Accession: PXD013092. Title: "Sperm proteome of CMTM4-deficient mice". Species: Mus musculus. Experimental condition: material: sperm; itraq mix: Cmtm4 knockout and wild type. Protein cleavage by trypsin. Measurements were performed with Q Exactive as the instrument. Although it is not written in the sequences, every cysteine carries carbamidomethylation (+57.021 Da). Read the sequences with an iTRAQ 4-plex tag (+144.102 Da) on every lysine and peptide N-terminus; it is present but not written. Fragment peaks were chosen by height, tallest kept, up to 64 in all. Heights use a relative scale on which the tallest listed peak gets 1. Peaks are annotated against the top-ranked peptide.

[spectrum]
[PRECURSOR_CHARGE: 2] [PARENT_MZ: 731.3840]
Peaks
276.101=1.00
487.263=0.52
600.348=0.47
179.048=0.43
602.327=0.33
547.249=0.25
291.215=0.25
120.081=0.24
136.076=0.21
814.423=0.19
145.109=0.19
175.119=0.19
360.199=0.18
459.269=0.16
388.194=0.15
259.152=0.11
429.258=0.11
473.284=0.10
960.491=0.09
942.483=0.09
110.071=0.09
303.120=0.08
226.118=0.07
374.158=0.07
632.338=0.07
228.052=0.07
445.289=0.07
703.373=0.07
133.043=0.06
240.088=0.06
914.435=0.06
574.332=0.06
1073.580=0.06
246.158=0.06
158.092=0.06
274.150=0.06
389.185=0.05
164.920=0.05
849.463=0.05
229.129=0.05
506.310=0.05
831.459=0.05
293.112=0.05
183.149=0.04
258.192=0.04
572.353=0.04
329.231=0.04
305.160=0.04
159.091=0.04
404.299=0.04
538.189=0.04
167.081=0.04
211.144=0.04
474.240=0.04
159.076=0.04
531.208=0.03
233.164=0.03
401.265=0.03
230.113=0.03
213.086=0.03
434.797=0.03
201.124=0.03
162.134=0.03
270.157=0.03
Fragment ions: 179.048 y1 +C, 276.101 y2 +P, 389.185 y3 +L, 274.150 b1 +E, 388.194 b2 +N, 487.263 b3 +V, 600.348 b4 +I, 960.491 b7 +MTQ, 1073.580 b8 +I, 814.423 b6-H2O, 942.483 b7-H2O, 246.158 a1, 360.199 a2, 459.269 a3, 572.353 a4, 183.149 LP-CO internal, 211.144 LP internal, 230.113 TQ internal, 474.240 IMTQ internal, 133.043 immonium C(cam), 145.109 intact tag
Putative peptide: ENVIMTQILPC
Reliability: secure
Next best: n/a
Intensity explained: 53% | Cleavage: one end was not made by the enzyme | Order not shown by the fragments: M5-Q7